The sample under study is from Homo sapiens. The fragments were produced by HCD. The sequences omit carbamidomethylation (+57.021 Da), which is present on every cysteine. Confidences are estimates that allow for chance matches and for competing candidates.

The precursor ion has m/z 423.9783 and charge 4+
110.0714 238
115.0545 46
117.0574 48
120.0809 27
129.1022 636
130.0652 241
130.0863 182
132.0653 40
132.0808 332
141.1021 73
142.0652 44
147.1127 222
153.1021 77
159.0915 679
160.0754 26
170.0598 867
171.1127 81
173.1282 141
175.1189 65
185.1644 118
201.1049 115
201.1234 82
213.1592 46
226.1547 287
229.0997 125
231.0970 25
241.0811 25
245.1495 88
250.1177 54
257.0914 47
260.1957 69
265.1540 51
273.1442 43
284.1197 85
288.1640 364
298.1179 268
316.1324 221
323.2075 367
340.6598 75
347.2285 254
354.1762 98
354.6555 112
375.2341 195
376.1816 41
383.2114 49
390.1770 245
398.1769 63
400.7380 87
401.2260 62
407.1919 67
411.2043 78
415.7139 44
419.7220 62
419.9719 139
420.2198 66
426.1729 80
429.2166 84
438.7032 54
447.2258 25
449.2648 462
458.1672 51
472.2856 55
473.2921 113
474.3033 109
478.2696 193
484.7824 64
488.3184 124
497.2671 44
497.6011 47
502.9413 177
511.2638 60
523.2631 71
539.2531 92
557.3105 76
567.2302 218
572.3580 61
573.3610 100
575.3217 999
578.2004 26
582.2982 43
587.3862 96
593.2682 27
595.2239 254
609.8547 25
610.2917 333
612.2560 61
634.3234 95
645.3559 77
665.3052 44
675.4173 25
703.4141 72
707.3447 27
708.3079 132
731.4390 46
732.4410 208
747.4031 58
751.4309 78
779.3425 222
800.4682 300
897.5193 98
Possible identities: {"WSSNHLAPPKPMSLK": 0.99}
Calculated monoisotopic mass: 1691.8817 Da
Precursor error: +1.4 ppm
Bond coverage: 12 of 14
Precursor neutral mass: 1691.884 Da
Order not shown by the fragments: S2-N4
Matched peaks: 147.1127 = y1, 260.1957 = y2, 347.2285 = y3, 478.2696 = y4, 575.3217 = y5, 288.1640 = y5²⁺, 703.4141 = y6, 800.4682 = y7, 400.7380 = y7²⁺, 897.5193 = y8, 449.2648 = y8²⁺, 484.7824 = y9²⁺, 609.8547 = y11²⁺, 502.9413 = y14³⁺, 612.2560 = b5, 129.1022 = y1-H2O, 130.0863 = y1-NH3, 557.3105 = y5-H2O, 458.1672 = b4-NH3, 595.2239 = b5-NH3, 298.1179 = b5-NH3²⁺, 708.3079 = b6-NH3, 354.6555 = b6-NH3²⁺, 779.3425 = b7-NH3, 390.1770 = b7-NH3²⁺, 438.7032 = b8-NH3²⁺, 419.7220 = precursor-NH3⁴⁺, 173.1282 = internal SL-CO, 201.1049 = internal PM-CO, 201.1234 = internal SL, 226.1547 = internal PK, 229.0997 = internal PM, 316.1324 = internal PMS, 323.2075 = internal PPK, 426.1729 = internal SSNH, 429.2166 = internal PMSL, 110.0714 = Imm-H, 159.0915 = Imm-W